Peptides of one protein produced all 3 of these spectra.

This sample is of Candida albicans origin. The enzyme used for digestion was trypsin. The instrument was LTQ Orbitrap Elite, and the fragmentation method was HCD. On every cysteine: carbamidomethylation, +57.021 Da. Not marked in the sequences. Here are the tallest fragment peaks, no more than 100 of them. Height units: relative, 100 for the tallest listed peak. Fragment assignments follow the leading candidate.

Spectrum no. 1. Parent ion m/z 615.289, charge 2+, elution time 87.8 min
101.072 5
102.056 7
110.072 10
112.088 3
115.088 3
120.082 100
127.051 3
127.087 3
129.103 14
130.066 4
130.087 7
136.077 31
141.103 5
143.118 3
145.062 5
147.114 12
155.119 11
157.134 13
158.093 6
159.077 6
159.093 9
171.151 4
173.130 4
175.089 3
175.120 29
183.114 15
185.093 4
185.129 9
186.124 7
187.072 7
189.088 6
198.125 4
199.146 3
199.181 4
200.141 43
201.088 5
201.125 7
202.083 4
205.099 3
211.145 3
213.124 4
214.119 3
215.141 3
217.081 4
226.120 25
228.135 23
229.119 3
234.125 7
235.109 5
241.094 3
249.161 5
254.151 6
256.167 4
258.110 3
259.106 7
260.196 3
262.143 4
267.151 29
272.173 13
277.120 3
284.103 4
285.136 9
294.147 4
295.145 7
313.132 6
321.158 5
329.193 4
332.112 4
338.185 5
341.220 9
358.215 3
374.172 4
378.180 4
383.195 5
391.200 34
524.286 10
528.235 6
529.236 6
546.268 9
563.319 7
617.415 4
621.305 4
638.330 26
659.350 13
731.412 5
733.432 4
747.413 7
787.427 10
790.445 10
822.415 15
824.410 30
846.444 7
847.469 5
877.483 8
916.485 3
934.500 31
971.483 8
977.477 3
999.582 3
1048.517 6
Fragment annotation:
mz,ion
175.120,y1 +R
338.185,y2 +Y
524.286,y4 +SV
638.330,y5 +N
824.410,y6 +W
971.483,y7 +F
145.062,b2 +GS
259.106,b3 +N
158.093,y1-NH3
321.158,y2-NH3
621.305,y5-NH3
127.051,b2-H2O
241.094,b3-H2O
112.088,imm(R-NH3)
120.082,imm(F)
136.077,imm(Y)
159.093,imm(W)
Top candidate: GSNFWNSVYR
Confidence: good, 90%
Next best: none in contention
Looks chimeric with: FFGSGGLSSTIR (2+), giving b2 295.145, y5 563.319, y8 790.445, y9 877.483, y10 934.500

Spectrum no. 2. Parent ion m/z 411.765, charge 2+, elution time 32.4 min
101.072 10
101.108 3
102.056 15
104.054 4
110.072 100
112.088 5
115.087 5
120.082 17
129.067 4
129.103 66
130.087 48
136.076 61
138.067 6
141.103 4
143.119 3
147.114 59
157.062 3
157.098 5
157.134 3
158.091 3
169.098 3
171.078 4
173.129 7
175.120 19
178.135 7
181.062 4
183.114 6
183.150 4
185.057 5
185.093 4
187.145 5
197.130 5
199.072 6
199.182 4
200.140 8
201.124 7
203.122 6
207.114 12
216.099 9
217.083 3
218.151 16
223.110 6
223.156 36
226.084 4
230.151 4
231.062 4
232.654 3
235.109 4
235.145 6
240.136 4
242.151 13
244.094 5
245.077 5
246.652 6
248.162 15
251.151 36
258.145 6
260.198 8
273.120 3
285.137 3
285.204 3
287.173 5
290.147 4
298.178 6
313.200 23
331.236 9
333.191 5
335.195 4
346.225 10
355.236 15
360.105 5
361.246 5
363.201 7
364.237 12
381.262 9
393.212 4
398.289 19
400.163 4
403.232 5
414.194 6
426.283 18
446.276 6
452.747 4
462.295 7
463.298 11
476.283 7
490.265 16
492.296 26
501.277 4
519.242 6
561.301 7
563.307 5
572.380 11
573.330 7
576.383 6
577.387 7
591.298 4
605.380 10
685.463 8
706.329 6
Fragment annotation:
mz,ion
147.114,y1 +K
218.151,y2 +A
331.236,y3 +L
230.151,y4^2 +Q
572.380,y5 +I
685.463,y6 +L
251.151,b2 +HL
364.237,b3 +I
492.296,b4 +Q
246.652,b4^2
605.380,b5 +L
129.103,y1-H2O
130.087,y1-NH3
200.140,y2-H2O
201.124,y2-NH3
346.225,b3-H2O
223.156,a2
577.387,a5
355.236,int. LIQ
101.072,imm(Q)
101.108,imm(K)
110.072,imm(H)
Top candidate: HLIQLAK
Confidence: firm, 99%
Next best: none in contention

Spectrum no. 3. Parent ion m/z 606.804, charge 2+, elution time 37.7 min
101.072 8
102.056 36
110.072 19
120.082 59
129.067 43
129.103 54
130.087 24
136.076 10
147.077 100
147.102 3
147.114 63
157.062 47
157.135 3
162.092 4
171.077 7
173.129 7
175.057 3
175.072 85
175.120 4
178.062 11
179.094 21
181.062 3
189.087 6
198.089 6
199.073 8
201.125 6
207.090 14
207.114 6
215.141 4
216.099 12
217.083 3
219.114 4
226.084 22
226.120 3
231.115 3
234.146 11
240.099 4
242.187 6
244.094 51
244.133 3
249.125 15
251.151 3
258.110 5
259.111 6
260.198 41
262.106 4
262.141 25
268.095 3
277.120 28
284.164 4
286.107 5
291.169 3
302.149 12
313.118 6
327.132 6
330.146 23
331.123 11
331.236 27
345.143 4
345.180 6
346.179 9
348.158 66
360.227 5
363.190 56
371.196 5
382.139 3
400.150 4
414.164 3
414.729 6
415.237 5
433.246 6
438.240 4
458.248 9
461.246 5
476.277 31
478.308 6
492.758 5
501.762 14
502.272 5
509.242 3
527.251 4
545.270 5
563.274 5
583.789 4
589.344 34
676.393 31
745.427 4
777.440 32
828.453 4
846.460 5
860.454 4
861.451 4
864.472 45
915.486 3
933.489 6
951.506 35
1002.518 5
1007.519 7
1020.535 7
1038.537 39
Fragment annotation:
mz,ion
147.114,y1 +K
262.141,y2 +D
363.190,y3 +T
476.277,y4 +L
676.393,y6 +SL
777.440,y7 +T
864.472,y8 +S
951.506,y9 +S
1038.537,y10 +S
175.072,b2 +SS
262.106,b3 +S
129.103,y1-H2O
130.087,y1-NH3
244.133,y2-H2O
345.180,y3-H2O
846.460,y8-H2O
933.489,y9-H2O
1020.535,y10-H2O
157.062,b2-H2O
244.094,b3-H2O
331.123,b4-H2O
147.077,a2
171.077,int. ST-H2O
173.129,int. SL-CO
189.087,int. ST
199.073,int. TD-H2O
201.125,int. SL
215.141,int. LT
217.083,int. TD
Top candidate: SSSSSTSLLTDK
Confidence: firm, 99%
Next best: none in contention

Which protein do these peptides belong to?
Carboxymuconolactone decarboxylase-like domain-containing protein (CAALFM_C111890WA, Q5A3J2).

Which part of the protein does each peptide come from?
SSSSSTSLLTDK (58-69), HLIQLAK (70-76), GSNFWNSVYR (228-237).

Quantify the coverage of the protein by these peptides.
That is 29 of 342 residues, so 8%.